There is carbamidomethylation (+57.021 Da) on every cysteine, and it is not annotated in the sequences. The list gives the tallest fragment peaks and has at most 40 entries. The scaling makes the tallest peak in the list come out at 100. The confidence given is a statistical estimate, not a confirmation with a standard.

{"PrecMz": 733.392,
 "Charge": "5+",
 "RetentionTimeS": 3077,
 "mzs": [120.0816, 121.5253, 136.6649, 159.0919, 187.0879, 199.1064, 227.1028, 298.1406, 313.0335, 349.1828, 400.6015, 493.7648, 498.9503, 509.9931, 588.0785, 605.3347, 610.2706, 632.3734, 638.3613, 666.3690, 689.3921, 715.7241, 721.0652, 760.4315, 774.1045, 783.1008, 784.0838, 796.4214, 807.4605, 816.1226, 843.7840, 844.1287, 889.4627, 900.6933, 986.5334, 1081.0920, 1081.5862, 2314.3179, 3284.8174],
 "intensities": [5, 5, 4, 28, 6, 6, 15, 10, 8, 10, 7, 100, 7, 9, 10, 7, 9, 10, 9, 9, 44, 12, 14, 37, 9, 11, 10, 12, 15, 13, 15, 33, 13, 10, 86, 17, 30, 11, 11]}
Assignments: 349.1828: y3 +SSR, 632.3734: y6 +GLL, 689.3921: y7 +G, 760.4315: y8 +A, 889.4627: y9 +E, 986.5334: y10 +P, 493.7648: y10²⁺, 638.3613: b18³⁺, 1081.0920: b20²⁺ +TF, 721.0652: b20³⁺, 783.1008: b21³⁺ +W, 816.1226: b22³⁺ +V, 199.1064: int EP-CO, 227.1028: int EP, 298.1406: int PEA, 120.0816: immonium F, 159.0919: immonium W, 1081.5862: b20²⁺ 13C
First choice: LRGFEGKLTAQGKLLGQDTFWVTEPEAGGLLSSR selected as M+1 [more likely than not]; LRGFEGKLTAQ[+0.9840]GKLLGQDTFWVTEPEAGGLLSSR [less likely]

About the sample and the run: Sample from Homo sapiens. Digested with trypsin. Fragmentation mode: HCD.